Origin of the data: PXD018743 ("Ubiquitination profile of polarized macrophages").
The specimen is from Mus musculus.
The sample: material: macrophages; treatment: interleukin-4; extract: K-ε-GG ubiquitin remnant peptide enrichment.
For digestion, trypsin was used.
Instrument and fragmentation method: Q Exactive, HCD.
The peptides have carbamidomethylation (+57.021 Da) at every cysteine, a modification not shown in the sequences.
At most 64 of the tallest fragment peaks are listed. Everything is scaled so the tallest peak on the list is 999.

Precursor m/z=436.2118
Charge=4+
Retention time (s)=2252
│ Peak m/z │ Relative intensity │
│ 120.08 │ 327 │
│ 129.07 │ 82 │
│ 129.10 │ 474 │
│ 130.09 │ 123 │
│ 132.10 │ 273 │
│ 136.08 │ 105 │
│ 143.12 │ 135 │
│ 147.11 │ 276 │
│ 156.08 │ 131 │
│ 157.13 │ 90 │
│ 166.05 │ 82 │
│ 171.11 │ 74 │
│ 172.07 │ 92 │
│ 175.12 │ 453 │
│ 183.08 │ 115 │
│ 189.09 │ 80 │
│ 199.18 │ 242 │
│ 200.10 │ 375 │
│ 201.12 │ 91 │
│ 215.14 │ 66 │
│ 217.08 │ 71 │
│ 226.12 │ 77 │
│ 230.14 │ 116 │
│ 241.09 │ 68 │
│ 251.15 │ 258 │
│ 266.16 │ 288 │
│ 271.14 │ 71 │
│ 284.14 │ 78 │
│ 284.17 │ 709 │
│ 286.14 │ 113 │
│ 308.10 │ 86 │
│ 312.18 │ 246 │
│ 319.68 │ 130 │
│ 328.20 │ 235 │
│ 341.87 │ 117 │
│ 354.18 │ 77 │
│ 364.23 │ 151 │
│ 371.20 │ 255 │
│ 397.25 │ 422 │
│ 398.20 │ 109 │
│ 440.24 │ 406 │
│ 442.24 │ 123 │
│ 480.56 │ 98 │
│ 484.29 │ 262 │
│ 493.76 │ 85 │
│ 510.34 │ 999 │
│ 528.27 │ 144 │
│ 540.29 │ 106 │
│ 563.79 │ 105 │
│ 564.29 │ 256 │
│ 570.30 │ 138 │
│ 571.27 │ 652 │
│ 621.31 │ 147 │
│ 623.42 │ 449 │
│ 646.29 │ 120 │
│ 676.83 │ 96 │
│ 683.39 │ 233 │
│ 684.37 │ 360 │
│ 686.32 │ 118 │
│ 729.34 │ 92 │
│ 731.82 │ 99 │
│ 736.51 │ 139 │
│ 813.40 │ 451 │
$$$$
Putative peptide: LGGGSEDAK[GG]EIMQHR
Reliability: 99%
Not ruled out: none
Elemental formula: C70H116N24O26S | Calculated monoisotopic mass: 1740.8213 Da | Mass error: -1.9 ppm | Share of listed intensity explained: 29% | Bond coverage: 11 of 14 | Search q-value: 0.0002 | Observed mass: 1740.818 Da
Assignments: a2 = 143.12, b2 = 171.11, internal-GGG = 172.07, y1 = 175.12, y4(2+) = 286.14, y2 = 312.18, b5-H2O = 354.18, y6-H2O(2+) = 398.20, y3 = 440.24, y7(2+) = 528.27, y8(2+) = 563.79, y4 = 571.27, y9(2+) = 621.31, y10-H2O(2+) = 676.83, y5 = 684.37, y11(2+) = 729.34, y6 = 813.40